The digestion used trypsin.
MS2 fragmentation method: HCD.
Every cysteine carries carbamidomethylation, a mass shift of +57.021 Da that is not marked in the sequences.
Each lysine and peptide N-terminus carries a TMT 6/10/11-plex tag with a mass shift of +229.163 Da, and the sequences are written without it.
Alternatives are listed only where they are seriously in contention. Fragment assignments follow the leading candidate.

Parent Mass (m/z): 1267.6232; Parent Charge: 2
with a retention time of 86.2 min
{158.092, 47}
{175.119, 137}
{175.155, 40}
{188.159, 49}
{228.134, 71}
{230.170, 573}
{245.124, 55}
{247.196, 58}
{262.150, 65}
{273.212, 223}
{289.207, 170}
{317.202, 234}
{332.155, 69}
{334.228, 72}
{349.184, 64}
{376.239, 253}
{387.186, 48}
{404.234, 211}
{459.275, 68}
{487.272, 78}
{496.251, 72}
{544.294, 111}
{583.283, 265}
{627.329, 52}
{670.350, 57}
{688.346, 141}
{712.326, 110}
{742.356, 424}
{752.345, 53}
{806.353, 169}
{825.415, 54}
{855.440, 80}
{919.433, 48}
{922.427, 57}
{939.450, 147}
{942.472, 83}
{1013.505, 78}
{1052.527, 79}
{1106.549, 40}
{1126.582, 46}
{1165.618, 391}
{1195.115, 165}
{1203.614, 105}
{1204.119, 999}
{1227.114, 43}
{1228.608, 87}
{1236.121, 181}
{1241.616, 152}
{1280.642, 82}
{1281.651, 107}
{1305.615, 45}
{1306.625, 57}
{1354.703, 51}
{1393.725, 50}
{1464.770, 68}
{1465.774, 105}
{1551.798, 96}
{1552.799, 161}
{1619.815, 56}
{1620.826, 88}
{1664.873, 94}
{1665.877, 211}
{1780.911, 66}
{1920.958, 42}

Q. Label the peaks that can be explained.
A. 175.119 y1 +R | 262.150 y2 +S | 349.184 y3 +S | 496.251 y4 +F | 583.283 y5 +S | 712.326 y6 +E | 825.415 y7 +I | 939.450 y8 +N | 1052.527 y9 +I | 1165.618 y10 +L | 1280.642 y11 +D | 1393.725 y12 +I | 1464.770 y13 +A | 1551.798 y14 +S | 1664.873 y15 +I | 317.202 b1 +S | 404.234 b2 +S | 158.092 y1-NH3 | 245.124 y2-NH3 | 332.155 y3-NH3 | 922.427 y8-NH3 | 487.272 b3-CH4SO | 544.294 b4-CH4SO | 806.353 b6-CH4SO | 919.433 b7-CH4SO | 1305.615 b11-CH4SO | 289.207 a1 | 376.239 a2 | 387.186 internal DISA | 230.170 tag ion | 1281.651 y11 13C | 1306.625 b11-CH4SO 13C | 1465.774 y13 13C | 1552.799 y14 13C

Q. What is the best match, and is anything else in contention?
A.
- SSM(ox)GM(ox)DISAIDLINIESFSSR	0.99

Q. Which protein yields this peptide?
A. Nucleolar protein 56 (NOP56, O00567, Homo sapiens), residues 250 to 270 (other genes whose proteins hold it: 1).